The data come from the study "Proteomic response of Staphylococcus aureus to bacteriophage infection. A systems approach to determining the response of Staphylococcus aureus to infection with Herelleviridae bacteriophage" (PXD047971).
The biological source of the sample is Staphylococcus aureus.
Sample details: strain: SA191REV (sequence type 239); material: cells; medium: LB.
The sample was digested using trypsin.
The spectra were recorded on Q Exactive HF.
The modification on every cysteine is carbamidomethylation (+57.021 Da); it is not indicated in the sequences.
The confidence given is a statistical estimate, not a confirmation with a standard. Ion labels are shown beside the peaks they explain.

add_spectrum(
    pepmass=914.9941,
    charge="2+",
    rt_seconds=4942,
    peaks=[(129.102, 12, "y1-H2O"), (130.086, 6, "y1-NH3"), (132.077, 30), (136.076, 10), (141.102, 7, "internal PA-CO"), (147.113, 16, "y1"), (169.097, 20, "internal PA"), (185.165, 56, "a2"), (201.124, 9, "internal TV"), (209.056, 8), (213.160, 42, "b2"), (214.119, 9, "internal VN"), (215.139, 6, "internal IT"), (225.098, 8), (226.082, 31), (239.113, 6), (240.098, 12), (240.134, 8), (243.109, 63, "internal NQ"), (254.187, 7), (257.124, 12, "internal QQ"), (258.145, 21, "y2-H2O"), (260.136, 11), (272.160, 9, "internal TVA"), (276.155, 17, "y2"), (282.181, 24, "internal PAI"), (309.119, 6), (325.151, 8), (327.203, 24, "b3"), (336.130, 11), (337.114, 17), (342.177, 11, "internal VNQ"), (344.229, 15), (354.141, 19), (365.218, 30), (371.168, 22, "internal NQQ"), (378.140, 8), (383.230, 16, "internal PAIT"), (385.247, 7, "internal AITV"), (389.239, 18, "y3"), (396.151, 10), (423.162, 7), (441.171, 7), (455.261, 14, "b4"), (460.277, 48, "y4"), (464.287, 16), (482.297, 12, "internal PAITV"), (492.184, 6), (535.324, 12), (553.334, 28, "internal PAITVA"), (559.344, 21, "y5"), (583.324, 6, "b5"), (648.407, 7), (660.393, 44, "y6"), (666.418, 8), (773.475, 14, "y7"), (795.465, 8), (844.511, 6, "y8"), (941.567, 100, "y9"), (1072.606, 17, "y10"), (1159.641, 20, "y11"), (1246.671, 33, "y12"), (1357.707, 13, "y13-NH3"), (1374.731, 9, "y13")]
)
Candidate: IVNQQSSMPAITVALEK (secure)
PTMs: none; Chemical formula: C79H137N21O26S; Precursor error: -1.5 ppm; Matched intensity: 71%; Protein match: Molybdopterin molybdenumtransferase (moeA, P65407); Residues: 18-34; Organism: Staphylococcus aureus